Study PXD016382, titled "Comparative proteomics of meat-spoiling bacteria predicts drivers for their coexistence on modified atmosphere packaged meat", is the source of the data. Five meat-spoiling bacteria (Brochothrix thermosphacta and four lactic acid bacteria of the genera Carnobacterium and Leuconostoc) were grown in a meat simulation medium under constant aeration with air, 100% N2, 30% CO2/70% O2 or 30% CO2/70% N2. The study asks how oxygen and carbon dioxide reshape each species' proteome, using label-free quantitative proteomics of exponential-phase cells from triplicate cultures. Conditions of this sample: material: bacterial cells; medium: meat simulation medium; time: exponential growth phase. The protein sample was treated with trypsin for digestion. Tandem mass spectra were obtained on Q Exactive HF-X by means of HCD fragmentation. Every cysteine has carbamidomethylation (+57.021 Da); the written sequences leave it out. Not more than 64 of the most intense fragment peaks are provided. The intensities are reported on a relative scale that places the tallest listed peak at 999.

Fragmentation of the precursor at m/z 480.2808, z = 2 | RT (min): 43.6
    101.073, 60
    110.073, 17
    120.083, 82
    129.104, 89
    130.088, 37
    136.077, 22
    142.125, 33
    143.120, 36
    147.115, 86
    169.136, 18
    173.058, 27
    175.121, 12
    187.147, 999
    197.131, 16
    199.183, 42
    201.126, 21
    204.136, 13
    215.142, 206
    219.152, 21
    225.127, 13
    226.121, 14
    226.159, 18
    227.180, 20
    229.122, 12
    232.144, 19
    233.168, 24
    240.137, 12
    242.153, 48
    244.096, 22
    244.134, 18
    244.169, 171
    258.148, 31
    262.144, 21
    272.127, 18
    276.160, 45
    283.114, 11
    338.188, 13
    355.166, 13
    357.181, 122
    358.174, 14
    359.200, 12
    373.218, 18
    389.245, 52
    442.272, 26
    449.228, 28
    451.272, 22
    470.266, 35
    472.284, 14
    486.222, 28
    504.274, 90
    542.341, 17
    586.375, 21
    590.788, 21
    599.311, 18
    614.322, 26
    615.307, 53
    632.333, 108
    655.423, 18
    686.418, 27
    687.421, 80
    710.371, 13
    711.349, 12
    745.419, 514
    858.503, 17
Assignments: y1 +K = 147.12, y2 +E = 276.16, y3 +I = 389.25, y4 +D = 504.27, y5 +Q = 632.33, y6 +I = 745.42, y7 +I = 858.50, b2 +TI = 215.14, y1-H2O = 129.10, y1-NH3 = 130.09, y2-H2O = 258.15, y5-H2O = 614.32, y5-NH3 = 615.31, b2-H2O = 197.13, a2 = 187.15, internal II-CO = 199.18, internal DI-CO = 201.13, internal II = 227.18, internal DI = 229.12, internal IQ = 242.15, internal QD = 244.10, internal IQD = 357.18, internal IIQD = 470.27, immonium Q = 101.07
Peptide matches: {"TIIQDIEK": 0.99}
Theoretical neutral mass: 958.5335 Da
Error: +14.1 ppm
Bond coverage: 7 of 7
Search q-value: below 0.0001
From protein: Ribosome-recycling factor (frr, A0A2R8A0F8)
Location: 73-80
Measured neutral mass: 958.547 Da